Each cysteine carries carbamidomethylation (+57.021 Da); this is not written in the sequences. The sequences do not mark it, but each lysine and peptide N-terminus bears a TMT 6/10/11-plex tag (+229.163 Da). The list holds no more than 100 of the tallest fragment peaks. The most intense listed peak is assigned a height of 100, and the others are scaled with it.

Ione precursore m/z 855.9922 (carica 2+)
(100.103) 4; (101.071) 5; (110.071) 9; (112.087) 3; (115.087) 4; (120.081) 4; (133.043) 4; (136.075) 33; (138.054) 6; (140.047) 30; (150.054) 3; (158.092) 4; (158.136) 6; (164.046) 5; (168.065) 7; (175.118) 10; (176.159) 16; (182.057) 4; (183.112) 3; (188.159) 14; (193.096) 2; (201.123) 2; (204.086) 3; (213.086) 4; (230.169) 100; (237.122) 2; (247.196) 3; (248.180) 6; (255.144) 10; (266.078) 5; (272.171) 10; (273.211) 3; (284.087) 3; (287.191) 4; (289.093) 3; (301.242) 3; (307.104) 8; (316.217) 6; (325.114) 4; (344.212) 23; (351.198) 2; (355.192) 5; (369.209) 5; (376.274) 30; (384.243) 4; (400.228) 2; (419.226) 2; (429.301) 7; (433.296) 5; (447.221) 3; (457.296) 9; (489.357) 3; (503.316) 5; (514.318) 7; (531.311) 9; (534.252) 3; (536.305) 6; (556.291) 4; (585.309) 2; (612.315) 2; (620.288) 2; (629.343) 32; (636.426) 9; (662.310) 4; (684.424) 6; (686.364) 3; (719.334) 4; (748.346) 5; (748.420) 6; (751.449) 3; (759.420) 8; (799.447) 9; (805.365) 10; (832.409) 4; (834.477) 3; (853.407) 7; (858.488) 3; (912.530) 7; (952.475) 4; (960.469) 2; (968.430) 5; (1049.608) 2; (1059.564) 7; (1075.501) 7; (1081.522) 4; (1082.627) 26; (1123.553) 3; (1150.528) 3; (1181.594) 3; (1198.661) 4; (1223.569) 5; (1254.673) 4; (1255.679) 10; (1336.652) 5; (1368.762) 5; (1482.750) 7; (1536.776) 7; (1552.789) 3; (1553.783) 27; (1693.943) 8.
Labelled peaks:
175.118 y1
272.171 y2
400.228 y3
585.309 y5
1082.627 y10
1254.673 y12
344.212 b1
457.296 b2
514.318 b3
629.343 b4
686.364 b5
799.447 b6
912.530 b7
158.092 y1-NH3
255.144 y2-NH3
612.315 b4-NH3
316.217 a1
429.301 a2
101.071 imm(Q)
112.087 imm(R-NH3)
230.169 tag ion
Peptide candidates:
#1 NLGN(deam)GLITLGQQPR: confident, 99%
Modified residues: deamidation on N4 | Chemical formula: C71[13C]4H128N21[15N]O23 | Intensity explained: 36% | Backbone bonds with an ion: 11 of 13 | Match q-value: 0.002 | Organism: Nematostella vectensis | Order taken from the database: T8-L9, G10-Q11

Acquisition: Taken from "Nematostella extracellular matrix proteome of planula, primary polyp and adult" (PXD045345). Organism: Nematostella vectensis. Conditions of this sample: material: decellularized mesoglea (extracellular matrix). Proteins were digested with trypsin. Source instrument: Q Exactive.